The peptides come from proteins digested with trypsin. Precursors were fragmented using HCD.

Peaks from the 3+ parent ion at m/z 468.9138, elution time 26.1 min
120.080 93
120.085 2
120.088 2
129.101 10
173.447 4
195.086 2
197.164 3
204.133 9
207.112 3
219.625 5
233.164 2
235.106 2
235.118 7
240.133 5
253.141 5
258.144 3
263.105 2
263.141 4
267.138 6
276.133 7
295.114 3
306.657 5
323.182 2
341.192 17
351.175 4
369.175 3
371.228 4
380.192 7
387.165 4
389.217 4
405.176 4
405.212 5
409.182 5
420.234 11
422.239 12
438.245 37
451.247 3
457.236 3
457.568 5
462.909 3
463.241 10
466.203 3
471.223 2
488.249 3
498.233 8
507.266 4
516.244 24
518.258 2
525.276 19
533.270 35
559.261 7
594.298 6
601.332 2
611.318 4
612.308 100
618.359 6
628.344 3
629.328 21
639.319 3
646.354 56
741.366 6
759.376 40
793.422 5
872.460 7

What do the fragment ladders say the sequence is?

Precursor: m/z 468.9138; charge: 3+; neutral mass: 1403.720 Da.

From the C-terminus, the y series, with water plus one proton (19.018) as its origin:
y2 204.133: +185.115 = maybe G + K; order not shown
y3 341.192: +137.059 = H
y4 438.245: +97.053 = P
y5 525.276: +87.031 = S
y6 612.308: +87.032 = S
y7 759.376: +147.068 = F
y8 872.460: +113.084 = L/I
From the final y ion to the full peptide (MH+): 532.27 = a gap, left open

Reading the b ions from the N-terminus, with a proton (1.007) as the start:
b2 258.144: +257.137 = maybe E + K, or R + T; order not shown
b3 405.212: +147.068 = F
b4 533.270: +128.058 = Q
b5 646.354: +113.084 = L/I
b6 793.422: +147.068 = F

That gives [257.137 Da]FQLFSSPH[185.115 Da]; these steps do not settle the rest. Any L could be I.

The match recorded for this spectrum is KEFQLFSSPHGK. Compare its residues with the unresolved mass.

KE accounts for the 257.137 gap (calc. 257.138).
GK accounts for the 185.115 gap (calc. 185.116).
Calculated mass 1403.720 Da; observed 1403.720 Da.

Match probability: 99%
Annotated peaks: 120.080 [immonium F] | 129.101 [y1-H2O+] | 195.086 [internal HG] | 204.133 [y2+] | 207.112 [internal FS-CO] | 219.625 [y4++] | 235.106 [internal FS] | 235.118 [internal PH] | 240.133 [b2-H2O+] | 258.144 [b2+] | 263.141 [y5++] | 267.138 [b4++] | 276.133 [internal FQ] | 306.657 [y6++] | 323.182 [y3-H2O+] | 341.192 [y3+] | 380.192 [y7++] | 387.165 [internal EFQ-H2O] | 389.217 [internal FQL] | 405.176 [internal EFQ] | 405.212 [b3+] | 409.182 [internal SSPH] | 420.234 [y4-H2O+] | 438.245 [y4+] | 462.909 [precursor-H2O+++] | 463.241 [precursor-NH3+++] | 507.266 [y5-H2O+] | 516.244 [b4-NH3+] | 518.258 [internal EFQL] | 525.276 [y5+] | 533.270 [b4+] | 594.298 [y6-H2O+] | 612.308 [y6+] | 618.359 [a5+] | 628.344 [b5-H2O+] | 629.328 [b5-NH3+] | 646.354 [b5+] | 741.366 [y7-H2O+] | 759.376 [y7+] | 793.422 [b6+] | 872.460 [y8+]